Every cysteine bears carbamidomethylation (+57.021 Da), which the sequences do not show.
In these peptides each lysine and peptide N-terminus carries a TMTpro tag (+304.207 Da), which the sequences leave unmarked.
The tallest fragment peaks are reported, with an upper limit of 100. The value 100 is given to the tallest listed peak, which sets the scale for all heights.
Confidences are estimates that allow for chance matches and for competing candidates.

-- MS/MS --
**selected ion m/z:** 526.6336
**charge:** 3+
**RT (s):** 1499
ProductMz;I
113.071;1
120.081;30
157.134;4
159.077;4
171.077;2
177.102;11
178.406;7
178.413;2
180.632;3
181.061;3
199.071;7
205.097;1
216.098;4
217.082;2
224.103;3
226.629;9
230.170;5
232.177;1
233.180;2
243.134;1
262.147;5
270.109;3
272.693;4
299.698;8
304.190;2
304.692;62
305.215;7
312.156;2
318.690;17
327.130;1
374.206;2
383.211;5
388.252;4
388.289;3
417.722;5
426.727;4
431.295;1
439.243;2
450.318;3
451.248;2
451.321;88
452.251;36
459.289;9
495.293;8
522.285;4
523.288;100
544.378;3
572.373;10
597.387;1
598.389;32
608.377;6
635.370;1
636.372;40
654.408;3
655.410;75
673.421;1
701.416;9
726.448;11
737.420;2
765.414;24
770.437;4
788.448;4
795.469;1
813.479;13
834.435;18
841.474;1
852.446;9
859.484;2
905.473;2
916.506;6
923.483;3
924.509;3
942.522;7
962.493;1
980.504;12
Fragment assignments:
120.081 → imm(F)
159.077 → int. SA
177.102 → int. GF-CO
199.071 → int. ES-H2O
205.097 → int. GF
216.098 → int. SAG
217.082 → int. ES
243.134 → int. IE
299.698 → y2^2
305.215 → cleaved tag
451.321 → y1
452.251 → b1
459.289 → b2-CH4SO
495.293 → a2
523.288 → b2
572.373 → b3-CH4SO
598.389 → y2
608.377 → a3
636.372 → b3
655.410 → y3
701.416 → b4-CH4SO
726.448 → y4
737.420 → a4
765.414 → b4
788.448 → b5-CH4SO
795.469 → y5-H2O
813.479 → y5
834.435 → b5-H2O
852.446 → b5
859.484 → b6-CH4SO
905.473 → b6-H2O
916.506 → b7-CH4SO
923.483 → b6
924.509 → y6-H2O
942.522 → y6
962.493 → b7-H2O
980.504 → b7
Best hit: M(ox)AIESAGFK, firm
Elemental formula: C58[13C]14H118N12[15N]4O20S
Precursor mass error: +0.6 ppm
Intensity explained: 76%
Source protein: Calpain-1 catalytic subunit (CAPN1, P07384)
Location: 642-650

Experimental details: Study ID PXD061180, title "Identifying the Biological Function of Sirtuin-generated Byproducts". The sample analysed here came from Homo sapiens. The sample: strain: HCT116; material: cell lysate; extract: soluble fraction after 48-58 °C heat gradient; multiplexed treatments: water control, O-acetyl-ADP-ribose, ADP-ribose, nicotinamide, NAD, AMP (1 mM each). The proteins had been digested by trypsin. Run on Orbitrap Fusion Lumos, fragmented with HCD.